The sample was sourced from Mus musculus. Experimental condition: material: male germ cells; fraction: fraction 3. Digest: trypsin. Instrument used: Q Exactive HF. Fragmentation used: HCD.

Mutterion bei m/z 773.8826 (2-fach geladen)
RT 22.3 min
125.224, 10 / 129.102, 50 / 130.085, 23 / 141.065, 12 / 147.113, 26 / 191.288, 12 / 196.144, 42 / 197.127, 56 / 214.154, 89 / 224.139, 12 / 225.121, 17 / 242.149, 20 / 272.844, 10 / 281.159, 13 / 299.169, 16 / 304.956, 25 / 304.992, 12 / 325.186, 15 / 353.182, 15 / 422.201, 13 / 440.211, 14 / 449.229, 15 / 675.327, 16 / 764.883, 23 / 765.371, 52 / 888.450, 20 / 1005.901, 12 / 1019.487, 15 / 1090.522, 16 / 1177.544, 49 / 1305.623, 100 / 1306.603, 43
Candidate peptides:
1. QLGASAMGRPEGSSAK (very strong)
PTMs: none
Intensity explained: 69%
Cleavages seen: 9 of 15
Precursor neutral mass: 1545.751 Da
Identified fragments:
125.224, 10 unassigned / 129.102, 50 y1-H2O / 130.085, 23 y1-NH3 / 141.065, 12 unassigned / 147.113, 26 y1 / 191.288, 12 unassigned / 196.144, 42 unassigned / 197.127, 56 unassigned / 214.154, 89 a2 / 224.139, 12 b2-H2O / 225.121, 17 b2-NH3 / 242.149, 20 b2 / 272.844, 10 unassigned / 281.159, 13 b3-H2O / 299.169, 16 b3 / 304.956, 25 unassigned / 304.992, 12 unassigned / 325.186, 15 unassigned / 353.182, 15 b4-NH3 / 422.201, 13 unassigned / 440.211, 14 b5-NH3 / 449.229, 15 y5 / 675.327, 16 y7 / 764.883, 23 parent-H2O++ / 765.371, 52 parent-NH3++ / 888.450, 20 y9 / 1005.901, 12 unassigned / 1019.487, 15 y10 / 1090.522, 16 y11 / 1177.544, 49 y12 / 1305.623, 100 y14 / 1306.603, 43 unassigned